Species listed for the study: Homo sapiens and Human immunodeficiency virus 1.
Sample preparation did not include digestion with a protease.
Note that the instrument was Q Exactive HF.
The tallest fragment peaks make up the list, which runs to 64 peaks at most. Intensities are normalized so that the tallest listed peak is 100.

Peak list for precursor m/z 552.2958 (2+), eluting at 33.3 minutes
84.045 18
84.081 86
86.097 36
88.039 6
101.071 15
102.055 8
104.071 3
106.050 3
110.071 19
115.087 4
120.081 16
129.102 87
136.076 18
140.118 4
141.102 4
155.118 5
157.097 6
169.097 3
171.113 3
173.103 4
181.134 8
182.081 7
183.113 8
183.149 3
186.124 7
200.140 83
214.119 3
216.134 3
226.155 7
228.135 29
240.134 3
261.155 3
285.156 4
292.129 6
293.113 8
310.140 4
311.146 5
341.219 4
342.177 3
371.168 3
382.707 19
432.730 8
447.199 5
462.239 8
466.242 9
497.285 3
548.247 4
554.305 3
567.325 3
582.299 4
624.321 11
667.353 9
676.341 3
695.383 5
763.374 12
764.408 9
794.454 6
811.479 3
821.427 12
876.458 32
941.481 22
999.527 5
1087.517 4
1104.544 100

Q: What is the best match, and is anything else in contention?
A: NIISKTHQY (confidence 0.99)

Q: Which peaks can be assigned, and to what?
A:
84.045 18 imm Q-NH3
84.081 86 imm K-NH3
86.097 36 imm L/I
88.039 6 ?
101.071 15 imm Q
102.055 8 ?
104.071 3 ?
106.050 3 ?
110.071 19 imm H
115.087 4 ?
120.081 16 ?
129.102 87 ?
136.076 18 imm Y
140.118 4 ?
141.102 4 ?
155.118 5 ?
157.097 6 ?
169.097 3 ?
171.113 3 ?
173.103 4 ?
181.134 8 ?
182.081 7 y1
183.113 8 ?
183.149 3 ?
186.124 7 ?
200.140 83 a2
214.119 3 ?
216.134 3 ?
226.155 7 ?
228.135 29 b2
240.134 3 ?
261.155 3 ?
285.156 4 ?
292.129 6 y2-H2O
293.113 8 y2-NH3
310.140 4 y2
311.146 5 ?
341.219 4 b3
342.177 3 ?
371.168 3 ?
382.707 19 ?
432.730 8 ?
447.199 5 y3
462.239 8 ?
466.242 9 ?
497.285 3 ?
548.247 4 y4
554.305 3 ?
567.325 3 ?
582.299 4 ?
624.321 11 ?
667.353 9 ?
676.341 3 y5
695.383 5 ?
763.374 12 y6
764.408 9 ?
794.454 6 b7
811.479 3 ?
821.427 12 ?
876.458 32 y7
941.481 22 ?
999.527 5 ?
1087.517 4 ?
1104.544 100 ?

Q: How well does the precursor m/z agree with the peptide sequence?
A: With a calculated m/z of 552.2958, the error comes to -0.1 ppm.